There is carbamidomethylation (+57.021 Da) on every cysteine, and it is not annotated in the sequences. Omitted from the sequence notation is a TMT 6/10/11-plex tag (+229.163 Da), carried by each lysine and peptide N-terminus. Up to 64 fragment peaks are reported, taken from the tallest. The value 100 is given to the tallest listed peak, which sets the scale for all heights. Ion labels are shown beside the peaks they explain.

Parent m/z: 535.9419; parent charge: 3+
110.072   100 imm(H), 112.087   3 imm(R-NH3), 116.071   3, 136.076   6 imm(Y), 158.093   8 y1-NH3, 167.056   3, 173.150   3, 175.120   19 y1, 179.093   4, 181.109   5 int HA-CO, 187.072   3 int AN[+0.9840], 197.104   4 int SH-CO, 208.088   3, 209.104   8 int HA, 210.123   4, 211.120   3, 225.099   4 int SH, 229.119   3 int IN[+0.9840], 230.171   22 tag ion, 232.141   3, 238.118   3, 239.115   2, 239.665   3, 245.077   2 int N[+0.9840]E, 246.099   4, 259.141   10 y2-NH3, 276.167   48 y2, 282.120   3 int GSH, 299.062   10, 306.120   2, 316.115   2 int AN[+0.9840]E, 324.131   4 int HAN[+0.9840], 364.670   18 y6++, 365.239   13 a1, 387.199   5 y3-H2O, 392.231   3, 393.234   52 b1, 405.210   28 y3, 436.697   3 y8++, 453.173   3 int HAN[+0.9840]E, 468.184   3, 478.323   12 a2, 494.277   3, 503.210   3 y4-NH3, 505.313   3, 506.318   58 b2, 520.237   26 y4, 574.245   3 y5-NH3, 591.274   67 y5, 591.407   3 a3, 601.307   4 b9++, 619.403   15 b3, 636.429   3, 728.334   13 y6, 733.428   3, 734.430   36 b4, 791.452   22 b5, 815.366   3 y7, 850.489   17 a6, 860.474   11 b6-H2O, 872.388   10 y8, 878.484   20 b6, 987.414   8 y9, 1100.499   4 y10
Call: YIIN[+0.9840]GSHAN[+0.9840]ETR
Certainty: 99%
Modified residues: deamidation on N4 and deamidation on N9
Elemental formula: C66[13C]4H109N18[15N]O24
Monoisotopic mass: 1604.7997 Da
Mass error: +2.6 ppm
Share of listed intensity explained: 91%
Cleavages seen: 11 of 11

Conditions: The specimen is from Mus musculus. The sample: strain: C57BL/6J; material: pancreatic islets.